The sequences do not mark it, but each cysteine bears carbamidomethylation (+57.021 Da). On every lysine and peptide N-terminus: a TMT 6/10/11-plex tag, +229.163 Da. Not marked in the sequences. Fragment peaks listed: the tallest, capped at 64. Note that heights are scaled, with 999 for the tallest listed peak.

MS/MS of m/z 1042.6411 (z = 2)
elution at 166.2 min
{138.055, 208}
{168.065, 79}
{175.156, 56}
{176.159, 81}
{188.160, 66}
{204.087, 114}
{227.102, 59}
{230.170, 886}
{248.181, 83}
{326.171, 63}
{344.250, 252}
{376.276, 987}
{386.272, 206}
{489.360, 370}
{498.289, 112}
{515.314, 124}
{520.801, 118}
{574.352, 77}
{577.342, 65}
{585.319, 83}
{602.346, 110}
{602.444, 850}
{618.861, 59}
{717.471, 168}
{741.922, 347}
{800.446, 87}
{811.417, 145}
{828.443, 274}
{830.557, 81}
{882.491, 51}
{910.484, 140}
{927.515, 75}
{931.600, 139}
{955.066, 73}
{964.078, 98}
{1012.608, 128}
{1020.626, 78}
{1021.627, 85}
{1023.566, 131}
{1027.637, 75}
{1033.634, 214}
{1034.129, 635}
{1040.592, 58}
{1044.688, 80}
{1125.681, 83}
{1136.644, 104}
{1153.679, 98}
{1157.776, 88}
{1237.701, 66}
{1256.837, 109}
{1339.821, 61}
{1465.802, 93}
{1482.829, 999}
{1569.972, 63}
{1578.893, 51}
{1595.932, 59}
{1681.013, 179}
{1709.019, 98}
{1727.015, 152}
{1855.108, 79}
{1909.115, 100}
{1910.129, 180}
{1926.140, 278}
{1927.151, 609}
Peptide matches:
1. RESPEVLLTLDILK	99%
PTMs: only the fixed ones | Backbone bonds with an ion: 12 of 13 | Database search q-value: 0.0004 | Organism: Homo sapiens | Measured neutral mass: 2083.268 Da
Marked peaks:
227.102  PE internal
230.170  tag ion
326.171  PEV internal
376.276  y1+
386.272  b1+
489.360  y2+
498.289  b2-NH3+
515.314  b2+
520.801  b7++
574.352  a3+
577.342  b8++
585.319  b3-NH3+
602.346  b3+
602.444  y3+
618.861  b9-H2O++
717.471  y4+
741.922  b11++
800.446  a5+
811.417  b5-NH3+
828.443  b5+
830.557  y5+
910.484  b6-NH3+
927.515  b6+
931.600  y6+
1023.566  b7-NH3+
1033.634  precursor-H2O++
1034.129  precursor-NH3++
1040.592  b7+
1044.688  y7+
1125.681  a8+
1136.644  b8-NH3+
1153.679  b8+
1157.776  y8+
1237.701  b9-NH3+
1256.837  y9+
1465.802  b11-NH3+
1482.829  b11+
1569.972  y12+
1578.893  b12-NH3+
1595.932  b12+
1681.013  y13-H2O+
1709.019  b13+

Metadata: The sample was obtained from Homo sapiens. Digested with trypsin. The instrument was Q Exactive, and the fragmentation method was HCD.